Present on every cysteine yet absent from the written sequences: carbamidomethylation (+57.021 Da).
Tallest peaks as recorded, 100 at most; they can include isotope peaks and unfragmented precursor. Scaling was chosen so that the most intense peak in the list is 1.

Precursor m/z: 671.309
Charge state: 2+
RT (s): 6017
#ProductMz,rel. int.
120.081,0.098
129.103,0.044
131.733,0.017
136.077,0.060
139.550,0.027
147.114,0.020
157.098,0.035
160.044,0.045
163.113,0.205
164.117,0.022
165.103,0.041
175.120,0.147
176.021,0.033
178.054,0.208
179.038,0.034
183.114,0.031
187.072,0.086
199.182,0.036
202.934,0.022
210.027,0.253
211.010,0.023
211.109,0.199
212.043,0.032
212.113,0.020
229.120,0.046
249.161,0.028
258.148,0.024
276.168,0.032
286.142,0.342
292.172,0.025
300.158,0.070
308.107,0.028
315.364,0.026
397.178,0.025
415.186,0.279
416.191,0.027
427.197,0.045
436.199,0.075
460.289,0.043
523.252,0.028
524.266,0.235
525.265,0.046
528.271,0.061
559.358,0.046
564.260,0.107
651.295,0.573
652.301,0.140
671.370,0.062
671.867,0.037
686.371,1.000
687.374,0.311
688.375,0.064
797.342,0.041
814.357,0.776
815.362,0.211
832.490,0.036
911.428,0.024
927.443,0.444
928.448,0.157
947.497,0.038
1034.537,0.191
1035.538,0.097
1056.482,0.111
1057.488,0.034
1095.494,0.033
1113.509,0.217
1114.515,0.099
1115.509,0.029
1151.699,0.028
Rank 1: (ac)-SVGELYSQCTR (prob. 99%)
PTMs: acetylation on the N-terminus
Elemental formula: C55H88N16O21S
Calculated mass: 1340.6031 Da
Matched intensity: 55%
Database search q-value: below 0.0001
Protein: Unconventional myosin-Vb (MYO5B, Q9ULV0)
Residues: 2-12
Precursor neutral mass: 1340.603 Da
Fragment assignments: [(814.357, "y6"), (651.295, "y5"), (927.443, "y7"), (286.142, "b3"), (415.186, "b4"), (1113.509, "y9"), (815.362, "y6 13C"), (211.109, "b2-H2O"), (928.448, "y7 13C"), (175.120, "y1"), (652.301, "y5 13C"), (1056.482, "y8"), (564.260, "y4"), (1114.515, "y9 13C"), (187.072, "internal-GE"), (436.199, "y3"), (300.158, "internal-GEL"), (528.271, "b5"), (136.077, "immonium Y"), (229.120, "b2"), (129.103, "internal-VG-CO"), (157.098, "internal-VG"), (1057.488, "y8 13C"), (1095.494, "y9-H2O"), (276.168, "y2"), (1115.509, "y9 13C2"), (416.191, "b4 13C"), (397.178, "b4-H2O"), (258.148, "a3"), (212.113, "b2-H2O 13C")]

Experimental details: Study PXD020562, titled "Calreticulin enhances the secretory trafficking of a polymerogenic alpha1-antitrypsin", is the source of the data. Biological source: Homo sapiens. The sample: strain: Huh7.5; material: hepatoma cells; treatment: transfected with eYFP-ATZ; extract: GFP-Trap pull-down of eYFP-ATZ. Enzyme used for proteolysis: trypsin. How were the ions fragmented? By HCD.